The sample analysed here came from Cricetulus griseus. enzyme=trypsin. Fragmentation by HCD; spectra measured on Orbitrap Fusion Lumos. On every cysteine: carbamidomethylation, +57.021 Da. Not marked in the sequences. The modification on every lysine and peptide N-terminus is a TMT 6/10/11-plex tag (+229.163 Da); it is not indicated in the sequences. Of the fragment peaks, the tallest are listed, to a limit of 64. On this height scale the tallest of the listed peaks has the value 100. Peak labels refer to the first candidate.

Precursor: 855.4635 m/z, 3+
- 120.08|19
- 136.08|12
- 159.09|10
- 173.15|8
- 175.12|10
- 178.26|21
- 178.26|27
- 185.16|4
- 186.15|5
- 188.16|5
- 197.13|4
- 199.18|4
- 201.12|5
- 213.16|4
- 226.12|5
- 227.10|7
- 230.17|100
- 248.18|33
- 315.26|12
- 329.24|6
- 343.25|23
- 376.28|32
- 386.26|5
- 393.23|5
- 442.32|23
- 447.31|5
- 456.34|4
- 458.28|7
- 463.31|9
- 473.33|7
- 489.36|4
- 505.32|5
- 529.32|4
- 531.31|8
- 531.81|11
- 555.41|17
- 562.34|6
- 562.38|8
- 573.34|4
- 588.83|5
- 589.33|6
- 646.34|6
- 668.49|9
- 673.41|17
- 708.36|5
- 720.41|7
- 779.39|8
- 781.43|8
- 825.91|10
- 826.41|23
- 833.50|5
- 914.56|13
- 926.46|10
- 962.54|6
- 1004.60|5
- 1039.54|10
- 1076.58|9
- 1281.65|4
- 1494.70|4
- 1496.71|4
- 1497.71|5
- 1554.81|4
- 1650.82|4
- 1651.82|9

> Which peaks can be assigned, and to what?
376.28 is y(1) +K, 505.32 is y(2) +E, 562.34 is y(3) +G, 531.31 is y(7)^2+, 588.83 is y(8)^2+ +D, 646.34 is y(9)^2+ +D, 1650.82 is y(12) +PFD, 825.91 is y(12)^2+, 708.36 is y(16)^3+, 343.25 is b(1) +I, 442.32 is b(2) +V, 555.41 is b(3) +I, 668.49 is b(4) +I, 914.56 is b(6) +MD, 315.26 is a(1), 120.08 is Imm-F, 230.17 is tag ion, 589.33 is y(8)^2+ 13C

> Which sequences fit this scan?
1) IVIIMDPFDDDLTERGEK	0.99